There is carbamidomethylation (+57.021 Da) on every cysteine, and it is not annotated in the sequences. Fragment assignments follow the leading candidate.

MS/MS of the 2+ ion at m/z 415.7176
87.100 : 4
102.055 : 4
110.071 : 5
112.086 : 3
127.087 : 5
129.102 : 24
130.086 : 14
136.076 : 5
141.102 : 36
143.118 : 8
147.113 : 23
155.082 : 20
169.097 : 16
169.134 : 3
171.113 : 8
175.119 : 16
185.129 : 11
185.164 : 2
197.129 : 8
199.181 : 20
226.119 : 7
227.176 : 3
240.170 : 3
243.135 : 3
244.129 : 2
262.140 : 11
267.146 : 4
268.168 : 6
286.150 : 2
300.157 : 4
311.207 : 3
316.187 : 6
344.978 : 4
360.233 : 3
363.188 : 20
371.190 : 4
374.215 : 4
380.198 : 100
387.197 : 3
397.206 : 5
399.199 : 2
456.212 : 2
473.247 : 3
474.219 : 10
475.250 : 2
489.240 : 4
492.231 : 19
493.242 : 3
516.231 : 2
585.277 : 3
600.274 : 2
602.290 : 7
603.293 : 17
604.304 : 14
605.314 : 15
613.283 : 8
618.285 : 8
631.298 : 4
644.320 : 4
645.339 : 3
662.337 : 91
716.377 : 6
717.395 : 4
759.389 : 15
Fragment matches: 147.113 is y_1, 262.140 is y_2, 363.188 is y_3, 492.231 is y_4, 605.314 is y_5, 662.337 is y_6, 759.389 is y_7, 380.198 is y_7++, 169.097 is b_2, 226.119 is b_3, 129.102 is y_1-H2O, 130.086 is y_1-NH3, 244.129 is y_2-H2O, 474.219 is y_4-H2O, 644.320 is y_6-H2O, 371.190 is y_7-H2O++, 141.102 is a_2, 127.087 is PG-CO internal, 143.118 is GI-CO internal, 155.082 is PG internal, 171.113 is GI internal, 243.135 is IE internal, 268.168 is PGI internal, 300.157 is GIE internal, 397.206 is PGIE internal, 613.283 is PGIETD internal, 102.055 is immonium E
Proposed sequence: APGIETDK
Probability correct: 0.99
Mods: none | Formula: C35H59N9O14 | Calculated mass: 829.4181 Da | Intensity explained: 71% | Bond coverage: 7 of 7 | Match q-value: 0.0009 | Protein match: carnitine O-palmitoyltransferase (101737109, A0A8R2AIX3) | Position in protein: 316-323 | Order not fixed by the main ion series: none

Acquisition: The analysed material came from Bombyx mori. Developmental time course of the silkworm Bombyx mori covering egg, larval, pupal and adult stages, profiled by paired proteomics and 3' RNA-seq from the same whole-animal samples. Five pooled replicates per timepoint were measured by label-free single-shot proteomics to characterise stage-specific protein dynamics and compare them with transcripts and with Drosophila melanogaster. The enzyme used for digestion was trypsin. The spectra come from Orbitrap Exploris 480, and fragmentation was by HCD.